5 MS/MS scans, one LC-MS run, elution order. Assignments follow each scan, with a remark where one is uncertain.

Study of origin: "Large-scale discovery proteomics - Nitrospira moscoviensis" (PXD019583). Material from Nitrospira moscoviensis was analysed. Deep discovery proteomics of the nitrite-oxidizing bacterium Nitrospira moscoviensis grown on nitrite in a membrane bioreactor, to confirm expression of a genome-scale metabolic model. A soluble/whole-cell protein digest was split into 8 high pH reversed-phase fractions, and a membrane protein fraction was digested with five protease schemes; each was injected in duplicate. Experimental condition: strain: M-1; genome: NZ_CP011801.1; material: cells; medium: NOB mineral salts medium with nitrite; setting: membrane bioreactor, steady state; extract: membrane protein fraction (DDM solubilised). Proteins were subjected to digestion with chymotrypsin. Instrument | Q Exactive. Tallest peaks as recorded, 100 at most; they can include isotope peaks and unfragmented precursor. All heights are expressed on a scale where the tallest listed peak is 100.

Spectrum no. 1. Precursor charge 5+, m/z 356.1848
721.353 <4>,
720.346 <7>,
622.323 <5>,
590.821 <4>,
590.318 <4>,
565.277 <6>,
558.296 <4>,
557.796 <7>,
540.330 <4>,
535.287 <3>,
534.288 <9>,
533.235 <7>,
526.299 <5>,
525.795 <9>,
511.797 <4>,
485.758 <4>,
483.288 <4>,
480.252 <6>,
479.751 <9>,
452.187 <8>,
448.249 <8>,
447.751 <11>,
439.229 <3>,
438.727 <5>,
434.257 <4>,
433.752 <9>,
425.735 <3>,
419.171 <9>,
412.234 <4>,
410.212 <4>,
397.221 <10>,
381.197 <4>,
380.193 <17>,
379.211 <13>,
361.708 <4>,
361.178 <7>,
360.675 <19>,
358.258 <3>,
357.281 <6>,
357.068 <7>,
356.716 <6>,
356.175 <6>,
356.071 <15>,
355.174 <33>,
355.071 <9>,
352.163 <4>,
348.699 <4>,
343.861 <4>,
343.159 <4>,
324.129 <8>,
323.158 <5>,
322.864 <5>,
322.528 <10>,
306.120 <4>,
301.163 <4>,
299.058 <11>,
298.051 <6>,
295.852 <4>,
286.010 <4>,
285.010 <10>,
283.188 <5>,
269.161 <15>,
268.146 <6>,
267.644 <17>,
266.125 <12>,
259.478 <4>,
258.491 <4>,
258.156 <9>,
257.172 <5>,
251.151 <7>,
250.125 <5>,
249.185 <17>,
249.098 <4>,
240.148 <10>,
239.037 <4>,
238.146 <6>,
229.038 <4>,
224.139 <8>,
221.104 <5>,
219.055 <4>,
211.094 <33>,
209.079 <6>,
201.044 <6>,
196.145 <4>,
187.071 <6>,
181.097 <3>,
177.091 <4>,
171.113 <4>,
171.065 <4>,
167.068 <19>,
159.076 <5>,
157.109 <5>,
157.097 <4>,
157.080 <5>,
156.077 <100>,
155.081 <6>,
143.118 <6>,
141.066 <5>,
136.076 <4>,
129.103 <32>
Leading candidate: RM(+15.99)DKRTPGVGEHQLH (confidence 0.99)
Intensity explained: 45% | Order not shown by the fragments: R1-D3, K4-P7
Matched peaks:
y1 156.08
y1 isotope 157.08
b2-CH4SO 240.15
y2-H2O 251.15
y4++ 267.64
y4++ isotope 268.15
y2 269.16
b7+++ 301.16
internal GEH-H2O 306.12
y5-H2O++ 323.16
internal GEH 324.13
y6-NH3++ 352.16
b3-CH4SO 355.17
b3-CH4SO isotope 356.18
y6++ 360.68
y6++ isotope 361.18
y3-H2O 379.21
y3-NH3 380.19
y3-NH3 isotope 381.20
y3 397.22
y7++ 410.21
internal RTPG 412.23
b3 419.17
y8++ 438.73
y8++ isotope 439.23
b8++ 479.75
b8++ isotope 480.25
y4 534.29
y4 isotope 535.29
b10++ 557.80
b10++ isotope 558.30
b11++ 622.32
y6 720.35
y6 isotope 721.35

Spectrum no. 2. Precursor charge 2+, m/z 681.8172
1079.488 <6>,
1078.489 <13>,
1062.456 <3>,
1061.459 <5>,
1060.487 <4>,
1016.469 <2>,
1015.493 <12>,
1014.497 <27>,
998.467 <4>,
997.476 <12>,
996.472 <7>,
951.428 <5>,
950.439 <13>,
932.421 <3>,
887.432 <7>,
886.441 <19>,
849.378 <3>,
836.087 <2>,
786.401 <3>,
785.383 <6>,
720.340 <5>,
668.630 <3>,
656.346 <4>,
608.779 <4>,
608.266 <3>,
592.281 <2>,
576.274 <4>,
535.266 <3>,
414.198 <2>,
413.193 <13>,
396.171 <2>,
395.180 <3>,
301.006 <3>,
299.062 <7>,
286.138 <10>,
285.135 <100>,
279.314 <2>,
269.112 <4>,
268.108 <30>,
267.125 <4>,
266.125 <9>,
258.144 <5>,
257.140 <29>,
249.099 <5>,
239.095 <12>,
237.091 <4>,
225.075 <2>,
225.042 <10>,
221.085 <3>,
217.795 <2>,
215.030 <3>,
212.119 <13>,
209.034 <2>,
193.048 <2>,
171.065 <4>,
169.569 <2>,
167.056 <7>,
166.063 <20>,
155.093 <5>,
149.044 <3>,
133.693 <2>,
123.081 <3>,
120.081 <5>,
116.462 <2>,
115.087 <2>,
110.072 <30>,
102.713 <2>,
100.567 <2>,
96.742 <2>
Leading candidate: FHQTENARAAAM(+15.99) (confidence 0.99)
Intensity explained: 60% | Order not shown by the fragments: F1-H2, N6-A7, R8-A10, A11-M12
Matched peaks:
immonium H 110.07
immonium F 120.08
y2 237.09
a2 257.14
a2 isotope 258.14
internal HQ 266.13
b2 285.14
b2 isotope 286.14
b3-H2O 395.18
b3-NH3 396.17
b3 413.19
b3 isotope 414.20
y5 535.27
y7-CH4SO 656.35
y7 720.34
y8 849.38
y9-CH4SO 886.44
y9-H2O 932.42
y9 950.44
y10-CH4SO 1014.50
y10-CH4SO isotope 1015.49
y10-H2O 1060.49
y10-NH3 1061.46
y10-NH3 isotope 1062.46
y10 1078.49
y10 isotope 1079.49

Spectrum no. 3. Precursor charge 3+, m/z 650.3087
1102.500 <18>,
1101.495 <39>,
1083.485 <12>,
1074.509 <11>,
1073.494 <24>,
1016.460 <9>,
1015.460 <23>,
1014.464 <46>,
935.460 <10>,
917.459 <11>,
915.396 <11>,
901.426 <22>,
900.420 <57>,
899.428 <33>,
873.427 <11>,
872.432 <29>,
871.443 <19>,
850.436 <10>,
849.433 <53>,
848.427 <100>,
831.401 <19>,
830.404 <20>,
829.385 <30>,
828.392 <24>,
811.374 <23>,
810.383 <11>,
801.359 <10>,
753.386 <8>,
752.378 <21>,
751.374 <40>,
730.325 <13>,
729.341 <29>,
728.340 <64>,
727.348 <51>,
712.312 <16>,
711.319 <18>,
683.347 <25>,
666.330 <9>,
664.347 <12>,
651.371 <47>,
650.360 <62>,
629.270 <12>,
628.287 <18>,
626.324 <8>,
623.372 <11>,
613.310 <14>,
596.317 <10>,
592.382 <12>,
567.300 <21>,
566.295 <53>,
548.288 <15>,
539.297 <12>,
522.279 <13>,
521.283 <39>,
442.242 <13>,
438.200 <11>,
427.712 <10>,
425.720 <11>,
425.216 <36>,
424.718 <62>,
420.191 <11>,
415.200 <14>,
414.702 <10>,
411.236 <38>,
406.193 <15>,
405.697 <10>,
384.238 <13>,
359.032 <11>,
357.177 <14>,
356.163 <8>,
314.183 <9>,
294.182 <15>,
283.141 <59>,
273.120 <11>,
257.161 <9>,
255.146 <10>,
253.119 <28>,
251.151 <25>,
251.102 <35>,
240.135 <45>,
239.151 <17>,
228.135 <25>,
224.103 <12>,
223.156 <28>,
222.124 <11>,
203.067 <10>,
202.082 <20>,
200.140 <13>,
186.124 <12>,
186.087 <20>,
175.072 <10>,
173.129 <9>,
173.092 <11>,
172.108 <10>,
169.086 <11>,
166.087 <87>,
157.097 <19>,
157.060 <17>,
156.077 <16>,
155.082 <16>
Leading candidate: VGARNN(+0.98)DTANSPGQKQGSF (confidence 0.55) or VGARN(+0.98)NDTANSPGQKQGSF (confidence 0.40)
The site of the modification is ambiguous.
Matched peaks for the first candidate:
internal PG 155.08
b2 157.10
y1 166.09
internal TA 173.09
internal AN 186.09
a3 200.14
internal NS 202.08
b3 228.14
y2 253.12
internal QK 257.16
internal ANS 273.12
internal PGQ 283.14
internal GQK 314.18
b7-NH3++ 356.16
b4 384.24
b8-H2O++ 406.19
internal PGQK 411.24
b8++ 415.20
y4-H2O 420.19
y8++ 424.72
y8++ isotope 425.22
y8++ 2nd isotope 425.72
y4 438.20
internal GQKQ 442.24
internal PGQKQ 539.30
y5-H2O 548.29
y5 566.30
y5 isotope 567.30
internal PGQKQG 596.32
b6 613.31
b13++ 628.29
b7 728.34
b7 isotope 729.34
y7 751.37
y7 isotope 752.38
y7 2nd isotope 753.39
b8-H2O 811.37
b8 829.39
y8 848.43
y8 isotope 849.43
y8 2nd isotope 850.44
b9 900.42
b9 isotope 901.43
y9-H2O 917.46
y9 935.46
b10 1014.46
b10 isotope 1015.46
b10 2nd isotope 1016.46
a11 1073.49
b11-H2O 1083.49
b11 1101.50
b11 isotope 1102.50

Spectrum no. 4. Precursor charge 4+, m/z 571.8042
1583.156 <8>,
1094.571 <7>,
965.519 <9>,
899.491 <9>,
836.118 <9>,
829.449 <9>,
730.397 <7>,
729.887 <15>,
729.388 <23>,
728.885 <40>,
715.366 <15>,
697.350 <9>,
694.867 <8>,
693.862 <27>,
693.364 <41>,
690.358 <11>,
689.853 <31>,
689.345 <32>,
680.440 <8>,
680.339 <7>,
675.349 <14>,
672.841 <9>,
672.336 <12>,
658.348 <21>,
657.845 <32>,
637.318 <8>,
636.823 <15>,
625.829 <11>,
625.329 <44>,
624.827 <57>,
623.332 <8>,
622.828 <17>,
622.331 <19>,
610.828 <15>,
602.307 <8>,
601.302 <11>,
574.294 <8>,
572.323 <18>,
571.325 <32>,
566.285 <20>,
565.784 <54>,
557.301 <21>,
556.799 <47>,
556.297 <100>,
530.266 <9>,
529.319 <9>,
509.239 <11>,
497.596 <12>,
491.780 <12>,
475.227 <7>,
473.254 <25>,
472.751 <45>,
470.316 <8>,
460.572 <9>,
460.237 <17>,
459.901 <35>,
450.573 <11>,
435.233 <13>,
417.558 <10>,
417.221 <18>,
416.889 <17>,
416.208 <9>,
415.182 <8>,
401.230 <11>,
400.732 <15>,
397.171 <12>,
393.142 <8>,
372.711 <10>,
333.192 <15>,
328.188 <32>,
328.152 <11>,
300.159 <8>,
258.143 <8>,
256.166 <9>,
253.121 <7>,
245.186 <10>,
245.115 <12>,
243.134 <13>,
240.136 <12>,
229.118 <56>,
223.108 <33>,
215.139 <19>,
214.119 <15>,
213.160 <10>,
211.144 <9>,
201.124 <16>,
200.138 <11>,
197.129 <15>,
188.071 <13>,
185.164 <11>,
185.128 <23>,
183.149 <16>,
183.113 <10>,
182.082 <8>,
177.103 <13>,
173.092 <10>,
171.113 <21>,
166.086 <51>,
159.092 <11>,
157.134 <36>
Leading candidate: (+27.99)-EKEKTAIAAALADAENRARDL (confidence 0.50)
Matched peaks:
internal AAA 214.12
y2-H2O 229.12
internal AIA 256.17
a2 258.14
internal LAD 300.16
y6++ 372.71
b3-H2O 397.17
b3 415.18
y8++ 472.75
y8++ isotope 473.25
y9++ 530.27
y10++ 565.78
y10++ isotope 566.29
y11++ 622.33
y11++ isotope 622.83
y11++ 2nd isotope 623.33
y12++ 657.85
y12++ isotope 658.35
y13++ 693.36
y13++ isotope 693.86
b6-H2O 697.35
b6 715.37
y14++ 728.89
y14++ isotope 729.39
y14++ 2nd isotope 729.89
b8 899.49

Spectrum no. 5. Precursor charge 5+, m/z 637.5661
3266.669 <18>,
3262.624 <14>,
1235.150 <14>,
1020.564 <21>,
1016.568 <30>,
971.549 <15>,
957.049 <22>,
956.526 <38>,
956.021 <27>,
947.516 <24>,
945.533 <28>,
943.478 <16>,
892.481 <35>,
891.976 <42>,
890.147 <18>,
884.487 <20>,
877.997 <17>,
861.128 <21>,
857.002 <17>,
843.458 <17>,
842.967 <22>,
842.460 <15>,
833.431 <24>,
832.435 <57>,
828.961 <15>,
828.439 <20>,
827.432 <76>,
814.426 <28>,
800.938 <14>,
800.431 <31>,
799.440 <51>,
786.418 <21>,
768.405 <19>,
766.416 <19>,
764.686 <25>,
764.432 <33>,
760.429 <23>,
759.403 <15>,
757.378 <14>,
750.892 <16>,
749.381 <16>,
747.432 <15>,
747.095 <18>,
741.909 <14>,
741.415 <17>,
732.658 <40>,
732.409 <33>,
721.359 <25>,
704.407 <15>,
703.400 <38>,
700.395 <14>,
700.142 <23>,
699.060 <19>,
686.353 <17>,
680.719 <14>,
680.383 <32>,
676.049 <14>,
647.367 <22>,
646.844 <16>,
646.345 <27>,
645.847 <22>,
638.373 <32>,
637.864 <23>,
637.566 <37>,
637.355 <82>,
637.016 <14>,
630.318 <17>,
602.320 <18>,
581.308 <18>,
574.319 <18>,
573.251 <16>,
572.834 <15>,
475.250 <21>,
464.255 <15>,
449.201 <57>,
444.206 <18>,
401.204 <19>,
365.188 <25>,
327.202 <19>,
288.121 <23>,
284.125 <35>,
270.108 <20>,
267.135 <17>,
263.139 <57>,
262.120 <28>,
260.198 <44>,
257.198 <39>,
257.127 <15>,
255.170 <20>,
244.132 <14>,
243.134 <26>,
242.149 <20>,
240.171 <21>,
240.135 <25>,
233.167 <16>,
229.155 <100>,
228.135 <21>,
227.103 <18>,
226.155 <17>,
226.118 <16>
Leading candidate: KKSSAGELERAKRQADALVKALEDEKAKL via the M+1 peak (confidence 0.90)
Intensity explained: 17% | Order not shown by the fragments: S3-A11, K12-L18, D24-A27, K28-L29
Matched peaks:
b2-NH3 240.17
b2 257.20
y2 260.20
b3-NH3 327.20
y8-H2O++ 464.26
y10++ 572.83
b18+++ 647.37
y18+++ 676.05
b19+++ 680.38
b19+++ isotope 680.72
y6 703.40
y6 isotope 704.41
y7-H2O 814.43
y7 832.44
y8 945.53
y9 1016.57